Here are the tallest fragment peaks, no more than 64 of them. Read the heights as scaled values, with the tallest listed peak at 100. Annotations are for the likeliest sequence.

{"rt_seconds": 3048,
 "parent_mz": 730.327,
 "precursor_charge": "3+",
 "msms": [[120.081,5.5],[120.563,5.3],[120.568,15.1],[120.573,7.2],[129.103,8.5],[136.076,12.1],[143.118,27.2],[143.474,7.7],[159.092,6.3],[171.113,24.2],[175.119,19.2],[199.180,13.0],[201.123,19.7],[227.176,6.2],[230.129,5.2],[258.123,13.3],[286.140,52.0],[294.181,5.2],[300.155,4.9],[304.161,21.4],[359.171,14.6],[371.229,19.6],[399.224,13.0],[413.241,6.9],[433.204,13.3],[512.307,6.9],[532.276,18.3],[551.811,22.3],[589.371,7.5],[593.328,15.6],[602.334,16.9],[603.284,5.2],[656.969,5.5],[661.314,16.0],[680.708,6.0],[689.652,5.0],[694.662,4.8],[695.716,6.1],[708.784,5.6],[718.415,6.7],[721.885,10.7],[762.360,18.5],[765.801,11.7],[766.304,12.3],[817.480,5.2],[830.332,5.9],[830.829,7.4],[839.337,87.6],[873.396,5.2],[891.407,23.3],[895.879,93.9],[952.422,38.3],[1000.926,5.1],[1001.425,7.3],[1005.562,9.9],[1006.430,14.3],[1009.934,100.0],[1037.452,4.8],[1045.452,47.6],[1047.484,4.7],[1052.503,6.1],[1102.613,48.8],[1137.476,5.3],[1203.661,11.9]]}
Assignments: 175.119 = y1; 304.161 = y2; 433.204 = y3; 532.276 = y4; 661.314 = y5; 762.360 = y6; 891.407 = y7; 1006.430 = y8; 1137.476 = y9; 708.784 = y11²⁺; 765.801 = y12²⁺; 839.337 = y13²⁺; 895.879 = y14²⁺; 952.422 = y15²⁺; 1009.934 = y16²⁺; 1045.452 = y17²⁺; 171.113 = b2; 286.140 = b3; 399.224 = b4; 512.307 = b5; 1052.503 = b9; 258.123 = y4-NH3²⁺; 873.396 = y7-H2O; 830.332 = y13-H2O²⁺; 830.829 = y13-NH3²⁺; 1000.926 = y16-H2O²⁺; 1001.425 = y16-NH3²⁺; 143.118 = a2; 371.229 = a4; 199.180 = internal-IL-CO; 227.176 = internal-IL; 300.155 = internal-ADI; 413.241 = internal-ADIL; 120.081 = imm. F; 766.304 = y12²⁺ 13C
Peptide call: VADILFNEQMDETEVEER and a sodium ion in place of a proton (+21.982 Da), position not fixed by the fragments
Assignment confidence: 0.90
From protein: Condensin complex subunit dpy-26 (dpy-26, G5EGE9) | Residues: 685-702

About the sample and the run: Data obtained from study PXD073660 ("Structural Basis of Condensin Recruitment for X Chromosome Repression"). The sample analysed here came from Caenorhabditis elegans. Sample details: treatment: BS3 cross-linking; dose: 0.5 mM BS3; extract: in-gel trypsin digest of cross-linked bands. Proteins were digested with trypsin. The spectra were recorded on Orbitrap Ascend.